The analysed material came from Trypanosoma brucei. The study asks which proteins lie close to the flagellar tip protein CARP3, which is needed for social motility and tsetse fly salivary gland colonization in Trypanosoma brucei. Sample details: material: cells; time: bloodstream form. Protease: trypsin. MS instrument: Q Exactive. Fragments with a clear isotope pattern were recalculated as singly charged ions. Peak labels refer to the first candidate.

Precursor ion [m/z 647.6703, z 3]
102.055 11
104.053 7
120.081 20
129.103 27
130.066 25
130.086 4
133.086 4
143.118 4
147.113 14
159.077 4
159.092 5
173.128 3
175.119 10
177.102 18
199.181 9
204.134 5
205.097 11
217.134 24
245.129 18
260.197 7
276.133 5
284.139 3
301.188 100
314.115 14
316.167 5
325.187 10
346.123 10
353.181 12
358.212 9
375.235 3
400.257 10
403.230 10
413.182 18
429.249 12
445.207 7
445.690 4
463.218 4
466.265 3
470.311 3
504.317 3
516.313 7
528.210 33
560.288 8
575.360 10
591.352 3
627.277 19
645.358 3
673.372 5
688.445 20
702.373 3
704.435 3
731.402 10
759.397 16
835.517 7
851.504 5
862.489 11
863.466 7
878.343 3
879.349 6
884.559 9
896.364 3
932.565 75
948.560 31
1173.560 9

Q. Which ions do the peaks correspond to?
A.
147.113: y1 +K
260.197: y2 +L
504.317: y4 +ML
575.360: y5 +A
688.445: y6 +I
835.517: y7 +F
932.565: y8 +P
205.097: b2 +GF
276.133: b3 +A
896.364: b10
129.103: y1-H2O
130.086: y1-NH3
878.343: b10-H2O
177.102: a2
316.167: int(IAM)
358.212: int(IPF)
429.249: int(PFIA)
560.288: int(PFIAM)
673.372: int(PFIAML)
104.053: Imm-M
120.081: Imm-F

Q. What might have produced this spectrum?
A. GFASQGM[Oxidation]GGSIPFIAMLLK - 0.99